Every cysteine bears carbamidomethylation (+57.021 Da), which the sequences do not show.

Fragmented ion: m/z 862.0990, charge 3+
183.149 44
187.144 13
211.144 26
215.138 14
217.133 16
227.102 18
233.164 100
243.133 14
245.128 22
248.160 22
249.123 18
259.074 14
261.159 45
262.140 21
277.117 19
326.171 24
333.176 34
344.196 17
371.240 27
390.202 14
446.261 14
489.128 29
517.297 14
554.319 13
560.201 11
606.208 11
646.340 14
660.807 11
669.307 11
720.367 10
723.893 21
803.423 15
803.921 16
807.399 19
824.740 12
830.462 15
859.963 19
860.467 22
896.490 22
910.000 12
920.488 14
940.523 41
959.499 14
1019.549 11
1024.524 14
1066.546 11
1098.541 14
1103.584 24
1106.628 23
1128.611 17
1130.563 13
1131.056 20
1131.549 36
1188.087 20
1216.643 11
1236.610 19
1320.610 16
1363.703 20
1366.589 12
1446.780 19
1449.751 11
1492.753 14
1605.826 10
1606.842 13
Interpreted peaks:
| m/z | ion |
|---|---|
| 233.164 | a2 |
| 261.159 | b2 |
| 262.140 | y2 |
| 333.176 | y3 |
| 390.202 | b3 |
| 446.261 | y4 |
| 517.297 | y5 |
| 646.340 | y6 |
| 803.423 | y14^2 |
| 803.921 | y14^2 isotope |
| 830.462 | y8 |
| 859.963 | y15^2 |
| 860.467 | y15^2 isotope |
| 959.499 | y9 |
| 1024.524 | y18^2 |
| 1216.643 | y11 |
| 1363.703 | y12 |
| 1492.753 | y13 |
| 1605.826 | y14 |
| 1606.842 | y14 isotope |
Peptide: LFEM(ox)DDVILEFEKEAIEAIADK (firm, 99%)
Precursor error: +3.3 ppm; Cleavages seen: 15 of 21; From protein: ATP-dependent Clp protease ATP-binding subunit ClpX (clpX, A3DJ11); Position in protein: 335-356; Neutral mass: 2583.275 Da; Order taken from the database: L1-F2, D5-V7, E12-K13, A15-I16, D21-K22

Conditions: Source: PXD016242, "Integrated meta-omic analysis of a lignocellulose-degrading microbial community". Experimental condition: organism: SEM1b microbial consortium (Ruminiclostridium thermocellum, Coprothermobacter proteolyticus, Methanothermobacter thermautotrophicus and others); material: cells from culture; medium: spruce cellulose medium; time: 18 h. Protein cleavage by trypsin. Spectra were acquired by HCD fragmentation; the instrument was Q Exactive.